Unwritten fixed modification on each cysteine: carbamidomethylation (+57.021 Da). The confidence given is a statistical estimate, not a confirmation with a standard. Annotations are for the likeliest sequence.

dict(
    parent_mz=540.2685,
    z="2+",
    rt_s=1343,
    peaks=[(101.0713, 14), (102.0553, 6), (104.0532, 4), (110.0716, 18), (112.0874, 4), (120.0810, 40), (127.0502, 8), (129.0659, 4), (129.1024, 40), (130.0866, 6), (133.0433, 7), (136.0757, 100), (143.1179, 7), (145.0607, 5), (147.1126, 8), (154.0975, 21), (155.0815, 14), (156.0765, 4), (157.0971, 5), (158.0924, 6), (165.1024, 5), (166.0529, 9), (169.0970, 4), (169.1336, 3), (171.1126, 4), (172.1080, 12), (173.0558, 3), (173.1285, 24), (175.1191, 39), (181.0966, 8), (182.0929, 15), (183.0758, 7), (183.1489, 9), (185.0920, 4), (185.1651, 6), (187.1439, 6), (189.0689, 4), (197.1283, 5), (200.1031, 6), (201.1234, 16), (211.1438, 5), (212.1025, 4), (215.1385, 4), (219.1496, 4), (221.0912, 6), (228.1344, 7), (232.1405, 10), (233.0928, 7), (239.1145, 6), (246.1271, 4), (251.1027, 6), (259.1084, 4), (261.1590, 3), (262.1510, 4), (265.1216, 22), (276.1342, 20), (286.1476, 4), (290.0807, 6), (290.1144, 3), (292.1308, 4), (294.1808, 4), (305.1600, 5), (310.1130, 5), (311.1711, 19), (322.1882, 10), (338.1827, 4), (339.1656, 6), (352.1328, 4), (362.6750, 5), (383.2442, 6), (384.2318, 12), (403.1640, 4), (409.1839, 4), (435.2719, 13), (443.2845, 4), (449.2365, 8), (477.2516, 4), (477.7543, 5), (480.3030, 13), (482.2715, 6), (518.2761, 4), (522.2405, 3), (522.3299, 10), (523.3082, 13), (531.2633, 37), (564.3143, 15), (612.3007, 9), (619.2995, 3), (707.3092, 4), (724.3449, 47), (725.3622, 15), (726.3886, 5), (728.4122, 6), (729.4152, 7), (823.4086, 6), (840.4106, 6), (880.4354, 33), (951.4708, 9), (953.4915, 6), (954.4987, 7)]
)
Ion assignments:
175.1191 y1
322.1882 y2
435.2719 y3
564.3143 y4
724.3449 y5
362.6750 y5++
823.4086 y6
880.4354 y7
951.4708 y8
200.1031 b2
158.0924 y1-NH3
305.1600 y2-NH3
182.0929 b2-H2O
183.0758 b2-NH3
239.1145 b3-H2O
338.1827 b4-H2O
339.1656 b4-NH3
101.0713 a1
172.1080 a2
531.2633 p-H2O++
228.1344 internal AGV
403.1640 internal CEL
102.0553 E immonium
112.0874 R-NH3 immonium
120.0810 F immonium
133.0433 C(cam) immonium
Likeliest peptide: QAGVCELFR (99%)
Modifications: only the fixed ones | Molecular formula: C46H74N14O14S | Monoisotopic mass: 1078.5230 Da | Mass error: -0.5 ppm | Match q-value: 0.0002 | Source protein: Aspartate--tRNA ligase, cytoplasmic (DPS1, P04802) | Protein positions: 251-259 | Measured neutral mass: 1078.522 Da | Specificity: one end was not made by the enzyme | Order not shown by the fragments: none

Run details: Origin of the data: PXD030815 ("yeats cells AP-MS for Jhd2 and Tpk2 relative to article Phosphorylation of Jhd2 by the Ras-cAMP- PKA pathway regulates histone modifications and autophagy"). Source species: Saccharomyces cerevisiae. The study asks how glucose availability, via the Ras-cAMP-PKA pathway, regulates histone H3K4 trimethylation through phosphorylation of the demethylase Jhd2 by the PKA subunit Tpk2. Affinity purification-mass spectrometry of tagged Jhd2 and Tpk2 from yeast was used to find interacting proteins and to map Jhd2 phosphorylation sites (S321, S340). Recorded for this sample: material: affinity-purified protein complexes from cell lysate; medium: YPD rich medium; time: grown to OD600 1.0; extract: anti-FLAG or IgG bead affinity purification, on-bead trypsin digest. Proteins were proteolysed with trypsin. Spectra were recorded on Q Exactive HF using HCD fragmentation.